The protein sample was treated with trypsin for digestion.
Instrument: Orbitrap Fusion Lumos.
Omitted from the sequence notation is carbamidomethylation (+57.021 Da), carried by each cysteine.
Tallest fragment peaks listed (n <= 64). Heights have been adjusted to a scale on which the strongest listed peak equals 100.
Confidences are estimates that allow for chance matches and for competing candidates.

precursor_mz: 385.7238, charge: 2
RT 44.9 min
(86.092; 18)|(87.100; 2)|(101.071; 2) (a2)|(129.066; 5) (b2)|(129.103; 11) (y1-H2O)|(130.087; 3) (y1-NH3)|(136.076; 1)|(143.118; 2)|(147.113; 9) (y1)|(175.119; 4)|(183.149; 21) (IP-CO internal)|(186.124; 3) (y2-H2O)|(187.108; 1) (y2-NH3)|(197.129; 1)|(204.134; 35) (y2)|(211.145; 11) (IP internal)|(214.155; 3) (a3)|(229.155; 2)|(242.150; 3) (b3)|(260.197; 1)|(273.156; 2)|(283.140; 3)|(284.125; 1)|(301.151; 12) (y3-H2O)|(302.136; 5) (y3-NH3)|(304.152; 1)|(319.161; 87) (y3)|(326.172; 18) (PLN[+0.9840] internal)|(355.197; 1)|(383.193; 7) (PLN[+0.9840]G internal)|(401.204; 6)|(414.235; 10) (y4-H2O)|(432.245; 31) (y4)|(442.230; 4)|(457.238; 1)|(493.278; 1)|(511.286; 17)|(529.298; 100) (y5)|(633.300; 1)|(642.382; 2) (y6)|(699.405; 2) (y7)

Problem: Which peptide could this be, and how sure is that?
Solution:
#1 AGIPLN[+0.9840]GK 0.99

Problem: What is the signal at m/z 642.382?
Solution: Ion: y6. m/z: 642.382. Corresponds to the last 6 residues (IPLNGK), charge 1+.

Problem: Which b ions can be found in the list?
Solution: b2 and b3.